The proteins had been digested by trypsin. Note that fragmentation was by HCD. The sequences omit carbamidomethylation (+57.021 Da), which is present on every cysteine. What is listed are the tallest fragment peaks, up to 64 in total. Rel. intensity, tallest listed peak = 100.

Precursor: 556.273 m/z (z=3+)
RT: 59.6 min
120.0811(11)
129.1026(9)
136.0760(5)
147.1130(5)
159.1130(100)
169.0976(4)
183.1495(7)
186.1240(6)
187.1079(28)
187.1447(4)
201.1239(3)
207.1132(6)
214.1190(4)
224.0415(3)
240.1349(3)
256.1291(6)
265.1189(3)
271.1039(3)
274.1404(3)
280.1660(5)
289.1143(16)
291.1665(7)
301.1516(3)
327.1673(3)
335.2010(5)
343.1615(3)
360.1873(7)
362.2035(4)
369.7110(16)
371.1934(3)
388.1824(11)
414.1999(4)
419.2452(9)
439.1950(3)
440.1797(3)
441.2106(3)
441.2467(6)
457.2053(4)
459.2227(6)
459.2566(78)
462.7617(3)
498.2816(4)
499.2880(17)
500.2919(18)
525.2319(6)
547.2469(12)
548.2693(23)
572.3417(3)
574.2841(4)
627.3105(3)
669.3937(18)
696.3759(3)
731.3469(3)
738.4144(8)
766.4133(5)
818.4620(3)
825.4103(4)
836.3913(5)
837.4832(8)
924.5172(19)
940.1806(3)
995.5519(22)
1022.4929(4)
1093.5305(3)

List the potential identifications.
SVSSNVASVS(ph)PIPAGSK
Confidence: 0.99

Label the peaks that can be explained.
ion	m/z
a2	159.1130
y5	459.2566
b2	187.1079
y11-98	995.5519
y10-98	924.5172
y7	669.3937
internal SSN	289.1143
y8-98(2+)	369.7110
internal VSSN	388.1824
y9-98(2+)	419.2452
y1-18	129.1026
y8-98	738.4144
y9-98	837.4832
y3	291.1665
y5-18	441.2467
internal NV-28	186.1240
b3-18	256.1291
y1	147.1130
y7(2+)	335.2010
y8	836.3913
b5-18	457.2053
y4	362.2035
y11-98(2+)	498.2816
b6	574.2841
internal NV	214.1190
b2-18	169.0976
y10	1022.4929
y11	1093.5305
internal SNV	301.1516
y6	572.3417
b3	274.1404
b7-18	627.3105
y10-98(2+)	462.7617
internal SSN-18	271.1039
b4-18	343.1615

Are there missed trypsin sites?
Missed sites: 0.

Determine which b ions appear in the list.
b2, b3 and b6.

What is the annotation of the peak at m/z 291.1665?
The peak at m/z 291.1665 is the ion y3, which here means the last 3 residues (GSK), charge 1+.